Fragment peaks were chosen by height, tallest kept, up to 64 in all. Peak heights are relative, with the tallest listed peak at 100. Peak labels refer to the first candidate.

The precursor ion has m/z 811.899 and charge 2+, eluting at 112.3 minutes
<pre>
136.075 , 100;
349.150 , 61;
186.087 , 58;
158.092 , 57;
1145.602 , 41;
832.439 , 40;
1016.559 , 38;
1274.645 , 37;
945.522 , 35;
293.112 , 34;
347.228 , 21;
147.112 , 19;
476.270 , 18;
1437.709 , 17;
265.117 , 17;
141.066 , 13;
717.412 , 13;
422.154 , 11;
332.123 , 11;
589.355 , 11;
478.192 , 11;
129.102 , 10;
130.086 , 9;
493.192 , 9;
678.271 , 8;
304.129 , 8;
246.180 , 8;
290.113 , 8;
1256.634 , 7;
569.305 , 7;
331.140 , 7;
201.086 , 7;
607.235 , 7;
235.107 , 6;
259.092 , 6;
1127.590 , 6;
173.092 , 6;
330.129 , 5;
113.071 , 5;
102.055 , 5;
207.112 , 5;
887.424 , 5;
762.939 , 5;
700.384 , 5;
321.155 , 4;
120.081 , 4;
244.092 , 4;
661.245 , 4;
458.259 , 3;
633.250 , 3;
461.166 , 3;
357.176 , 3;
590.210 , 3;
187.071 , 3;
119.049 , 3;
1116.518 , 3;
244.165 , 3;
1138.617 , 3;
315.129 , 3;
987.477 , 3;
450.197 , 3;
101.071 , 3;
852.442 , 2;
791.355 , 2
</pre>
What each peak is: 147.112 y1, 246.180 y2, 347.228 y3, 476.270 y4, 589.355 y5, 717.412 y6, 832.439 y7, 945.522 y8, 1016.559 y9, 1145.602 y10, 1274.645 y11, 1437.709 y12, 186.087 b2, 349.150 b3, 478.192 b4, 607.235 b5, 678.271 b6, 791.355 b7, 129.102 y1-H2O, 130.086 y1-NH3, 458.259 y4-H2O, 700.384 y6-NH3, 1127.590 y10-H2O, 1256.634 y11-H2O, 331.140 b3-H2O, 332.123 b3-NH3, 461.166 b4-NH3, 590.210 b5-NH3, 661.245 b6-NH3, 158.092 a2, 321.155 a3, 450.197 a4, 173.092 int EA-CO, 201.086 int EA, 207.112 int AY-CO, 235.107 int AY, 244.092 int DQ, 259.092 int EE, 265.117 int YE-CO, 293.112 int YE, 330.129 int EEA, 357.176 int LDQ, 422.154 int YEE, 493.192 int AYEE, 101.071 imm(Q), 102.055 imm(E), 136.075 imm(Y)
Shortlist:
#1 NAYEEALDQLETVK 0.99
PTMs: none; Monoisotopic mass: 1621.7835 Da; Share of listed intensity explained: 91%; Bonds covered: 12 of 13; From protein: Myosin-3 (MYH3, P11055); Position in protein: 1487-1500; Species: Homo sapiens; Measured neutral mass: 1621.783 Da; Order not fixed by the main ion series: N1-A2

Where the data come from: The sample material stems from Homo sapiens. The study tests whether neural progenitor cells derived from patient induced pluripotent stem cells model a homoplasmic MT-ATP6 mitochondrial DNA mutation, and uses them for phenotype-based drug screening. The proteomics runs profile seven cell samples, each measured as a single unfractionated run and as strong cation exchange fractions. Experimental condition: method: strong cation exchange fractionation; extract: strong cation exchange peptide fraction; fraction: SCX fraction 4. The digest was prepared with trypsin. The data were collected using HCD fragmentation.